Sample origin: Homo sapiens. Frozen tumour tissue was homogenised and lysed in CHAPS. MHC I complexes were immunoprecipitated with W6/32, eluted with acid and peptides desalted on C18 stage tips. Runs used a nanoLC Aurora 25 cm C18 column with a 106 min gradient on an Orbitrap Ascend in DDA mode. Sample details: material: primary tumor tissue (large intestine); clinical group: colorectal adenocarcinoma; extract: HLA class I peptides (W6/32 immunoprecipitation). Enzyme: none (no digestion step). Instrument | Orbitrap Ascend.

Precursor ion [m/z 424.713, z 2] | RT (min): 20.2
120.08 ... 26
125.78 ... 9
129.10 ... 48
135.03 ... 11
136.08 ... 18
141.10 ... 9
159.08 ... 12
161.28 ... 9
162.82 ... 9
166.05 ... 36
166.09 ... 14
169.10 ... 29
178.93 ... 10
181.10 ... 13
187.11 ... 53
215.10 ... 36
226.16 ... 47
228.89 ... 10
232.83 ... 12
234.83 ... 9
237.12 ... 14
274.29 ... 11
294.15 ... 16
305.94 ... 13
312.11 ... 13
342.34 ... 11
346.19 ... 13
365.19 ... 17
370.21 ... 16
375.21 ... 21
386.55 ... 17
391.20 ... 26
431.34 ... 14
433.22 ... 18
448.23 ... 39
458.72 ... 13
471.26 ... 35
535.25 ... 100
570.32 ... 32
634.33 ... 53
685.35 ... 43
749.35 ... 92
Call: VDVSGPKM[+15.9949]
Match confidence: almost certain, 99%
Theoretical neutral mass: 847.4110 Da; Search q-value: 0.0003
Annotated peaks:
120.08 ... 26 unknown
125.78 ... 9 unknown
129.10 ... 48 unknown
135.03 ... 11 unknown
136.08 ... 18 unknown
141.10 ... 9 unknown
159.08 ... 12 unknown
161.28 ... 9 unknown
162.82 ... 9 unknown
166.05 ... 36 y_1
166.09 ... 14 unknown
169.10 ... 29 unknown
178.93 ... 10 unknown
181.10 ... 13 unknown
187.11 ... 53 a_2
215.10 ... 36 b_2
226.16 ... 47 internal PK
228.89 ... 10 unknown
232.83 ... 12 unknown
234.83 ... 9 unknown
237.12 ... 14 unknown
274.29 ... 11 unknown
294.15 ... 16 y_2
305.94 ... 13 unknown
312.11 ... 13 unknown
342.34 ... 11 unknown
346.19 ... 13 unknown
365.19 ... 17 unknown
370.21 ... 16 internal SGPK
375.21 ... 21 unknown
386.55 ... 17 unknown
391.20 ... 26 y_3
431.34 ... 14 unknown
433.22 ... 18 unknown
448.23 ... 39 y_4
458.72 ... 13 unknown
471.26 ... 35 y_5-CH4SO
535.25 ... 100 y_5
570.32 ... 32 y_6-CH4SO
634.33 ... 53 y_6
685.35 ... 43 y_7-CH4SO
749.35 ... 92 y_7